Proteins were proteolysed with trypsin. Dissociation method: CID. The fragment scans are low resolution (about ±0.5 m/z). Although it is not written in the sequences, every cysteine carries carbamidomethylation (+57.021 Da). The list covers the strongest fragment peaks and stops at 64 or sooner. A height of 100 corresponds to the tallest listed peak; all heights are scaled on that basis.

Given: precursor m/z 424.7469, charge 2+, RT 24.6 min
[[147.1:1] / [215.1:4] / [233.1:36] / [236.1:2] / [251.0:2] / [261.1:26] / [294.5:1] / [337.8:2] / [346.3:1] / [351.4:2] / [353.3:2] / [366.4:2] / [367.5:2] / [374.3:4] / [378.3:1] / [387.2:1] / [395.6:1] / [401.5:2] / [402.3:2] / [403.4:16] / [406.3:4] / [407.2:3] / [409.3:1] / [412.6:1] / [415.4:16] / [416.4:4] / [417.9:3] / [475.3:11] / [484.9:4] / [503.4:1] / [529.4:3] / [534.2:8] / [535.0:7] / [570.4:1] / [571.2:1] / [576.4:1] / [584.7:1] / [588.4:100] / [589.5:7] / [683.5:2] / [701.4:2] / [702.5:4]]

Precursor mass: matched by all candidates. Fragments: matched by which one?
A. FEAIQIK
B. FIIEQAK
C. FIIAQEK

The answer is B, FIIEQAK. The b and y ions that match come to 6 for A, 11 for B and 9 for C.

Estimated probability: 98%
Annotated peaks:
588.4: y5
233.1: a2
261.1: b2
475.3: y4
589.5: y5 M+1
702.5: b6
374.3: b3
351.4: y6++